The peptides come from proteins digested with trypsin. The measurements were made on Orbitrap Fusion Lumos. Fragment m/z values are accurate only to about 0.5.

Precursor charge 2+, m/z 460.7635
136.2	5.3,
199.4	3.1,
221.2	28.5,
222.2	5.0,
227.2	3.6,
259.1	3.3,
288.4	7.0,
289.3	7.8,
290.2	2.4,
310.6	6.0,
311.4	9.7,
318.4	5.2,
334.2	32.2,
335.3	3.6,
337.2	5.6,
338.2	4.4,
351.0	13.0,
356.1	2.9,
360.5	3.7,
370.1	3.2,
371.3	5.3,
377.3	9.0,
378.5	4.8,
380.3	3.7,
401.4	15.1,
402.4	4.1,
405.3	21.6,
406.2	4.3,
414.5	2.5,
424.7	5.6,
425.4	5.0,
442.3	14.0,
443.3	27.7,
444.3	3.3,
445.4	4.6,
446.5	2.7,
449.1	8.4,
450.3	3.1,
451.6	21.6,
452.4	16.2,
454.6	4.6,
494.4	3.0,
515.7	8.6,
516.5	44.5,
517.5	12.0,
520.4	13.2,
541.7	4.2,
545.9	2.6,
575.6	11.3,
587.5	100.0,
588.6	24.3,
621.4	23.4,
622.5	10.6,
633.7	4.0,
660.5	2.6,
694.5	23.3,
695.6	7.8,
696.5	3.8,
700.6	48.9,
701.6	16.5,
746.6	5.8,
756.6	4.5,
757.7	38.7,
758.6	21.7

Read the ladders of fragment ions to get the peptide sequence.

Precursor at m/z 460.7635 and 2+, hence neutral mass 919.512 Da.

From a start of water plus a proton (19.018), the y ions read from the C-terminal end:
y2 288.4: +269.4 = a mass that would fit L/I + R
y3 401.4: +113.0 = L/I
y4 516.5: +115.1 = D
y5 587.5: +71.0 = A
y6 700.6: +113.1 = L/I
y7 757.7: +57.1 = G
Spacing between the final y ion and MH+: 162.8 = Y

b series, reading in from the N-terminus, initial value a proton (1.007):
b2 221.2: +220.2 = a mass that would fit G + Y
b3 334.2: +113.0 = L/I
b4 405.3: +71.1 = A
b5 520.4: +115.1 = D
b7 746.6: +226.2 = a mass that would fit E + P, or L/I + L/I
Step from the final b ion to the whole peptide (MH+ - H2O): 155.9 = R

Between the cleavages of b 746.6 and y 288.4, by the precursor mass: 113.5 = L/I

The matched peptide is YGLADLLR, calculated mass 919.513 Da. Telling L from I takes more than these masses.

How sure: 99%
Annotated peaks:
288.4  y2+
401.4  y3+
516.5  y4+
587.5  y5+
700.6  y6+
351.0  y6++
757.7  y7+
221.2  b2+
334.2  b3+
405.3  b4+
520.4  b5+
746.6  b7+
377.3  a4+
402.4  y3+ iso1
406.2  b4+ iso1
517.5  y4+ iso1
588.6  y5+ iso1
701.6  y6+ iso1
758.6  y7+ iso1